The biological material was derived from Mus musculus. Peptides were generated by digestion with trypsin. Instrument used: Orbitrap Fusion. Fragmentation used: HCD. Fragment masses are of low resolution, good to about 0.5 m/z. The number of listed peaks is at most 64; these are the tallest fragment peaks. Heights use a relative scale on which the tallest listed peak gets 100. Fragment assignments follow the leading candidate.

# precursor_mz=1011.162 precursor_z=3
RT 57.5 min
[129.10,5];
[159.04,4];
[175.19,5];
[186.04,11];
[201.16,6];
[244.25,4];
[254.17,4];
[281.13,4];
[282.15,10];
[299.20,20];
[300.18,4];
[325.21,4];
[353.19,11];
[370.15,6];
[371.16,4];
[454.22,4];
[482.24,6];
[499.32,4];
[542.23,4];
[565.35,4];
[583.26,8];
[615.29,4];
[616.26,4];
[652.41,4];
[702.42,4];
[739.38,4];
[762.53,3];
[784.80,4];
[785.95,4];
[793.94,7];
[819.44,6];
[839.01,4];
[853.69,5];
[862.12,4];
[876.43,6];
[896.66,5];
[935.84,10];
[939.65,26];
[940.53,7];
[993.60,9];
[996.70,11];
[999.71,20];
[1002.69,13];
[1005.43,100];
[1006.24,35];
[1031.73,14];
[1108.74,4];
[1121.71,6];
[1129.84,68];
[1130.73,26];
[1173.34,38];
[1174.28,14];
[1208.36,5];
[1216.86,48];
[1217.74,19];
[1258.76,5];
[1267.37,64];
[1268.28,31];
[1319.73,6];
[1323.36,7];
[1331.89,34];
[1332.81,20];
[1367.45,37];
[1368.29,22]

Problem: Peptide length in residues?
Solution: The peptide is 29 residues long.

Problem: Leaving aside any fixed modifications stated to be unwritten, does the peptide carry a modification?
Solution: No, nothing to report.

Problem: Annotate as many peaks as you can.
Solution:
ion	m/z
y1+	175.19
y5+	615.29
y7+	819.44
y12+	1319.73
y17++	939.65
y19++	1031.73
y21++	1129.84
y22++	1173.34
y23++	1216.86
y24++	1267.37
y25++	1331.89
y26++	1367.45
b2+	186.04
b3+	299.20
b4+	370.15
b5+	499.32
b20++	993.60
y2-H2O+	244.25
b3-H2O+	281.13
b3-NH3+	282.15
b4-NH3+	353.19
b5-NH3+	482.24
b6-NH3+	583.26
b18-H2O++	876.43
precursor-H2O+++	1005.43

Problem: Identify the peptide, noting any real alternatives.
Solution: QGLAETSSPVAISLRSDGSENLCTPQQSR, probability 0.99

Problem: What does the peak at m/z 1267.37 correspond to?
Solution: That's y24++ at m/z 1267.37, in other words the last 24 residues (TSSPVAISLRSDGSENLCTPQQSR), charge 2+.